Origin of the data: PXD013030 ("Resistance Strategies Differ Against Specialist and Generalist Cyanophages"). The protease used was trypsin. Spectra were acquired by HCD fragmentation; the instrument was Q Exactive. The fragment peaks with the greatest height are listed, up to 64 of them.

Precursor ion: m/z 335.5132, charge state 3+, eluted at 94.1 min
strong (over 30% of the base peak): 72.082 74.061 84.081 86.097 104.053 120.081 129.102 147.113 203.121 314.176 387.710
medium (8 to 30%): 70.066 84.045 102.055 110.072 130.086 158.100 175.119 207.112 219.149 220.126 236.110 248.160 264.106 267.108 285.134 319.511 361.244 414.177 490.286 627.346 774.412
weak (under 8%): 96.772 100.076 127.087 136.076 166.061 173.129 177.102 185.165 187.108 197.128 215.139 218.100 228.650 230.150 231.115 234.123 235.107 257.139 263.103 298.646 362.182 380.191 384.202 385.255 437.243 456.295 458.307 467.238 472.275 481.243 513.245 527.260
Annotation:
imm(V): 72.082
y1(2+): 74.061
imm(E-H2O): 84.045
imm(K-NH3): 84.081
imm(L/I): 86.097
imm(E): 102.055
imm(M): 104.053
imm(H): 110.072
imm(F): 120.081
y1-H2O: 129.102
y1-NH3: 130.086
y1: 147.113
internal IT-H2O: 197.128
a2: 203.121
internal IT: 215.139
y2-H2O: 230.150
b2: 231.115
y2: 248.160
internal FH-CO: 257.139
internal HE: 267.108
internal FH: 285.134
y5(2+): 314.176
y3: 361.244
internal HEI-H2O: 362.182
internal HEI: 380.191
internal VFH: 384.202
y6(2+): 387.710
internal FHE: 414.177
y7(2+): 437.243
y4-H2O: 472.275
internal HEIT: 481.243
y4: 490.286
internal VFHE: 513.245
internal FHEI: 527.260
y5: 627.346
y6: 774.412
Peptide: MVFHEITK [confident, 99%]
PTMs: none
Chemical formula: C46H73N11O12S
Calculated mass: 1003.5161 Da
Error: +1.7 ppm
Explained intensity: 78%
Bonds covered: 7 of 7
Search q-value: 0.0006
Residues whose order the peaks leave open: none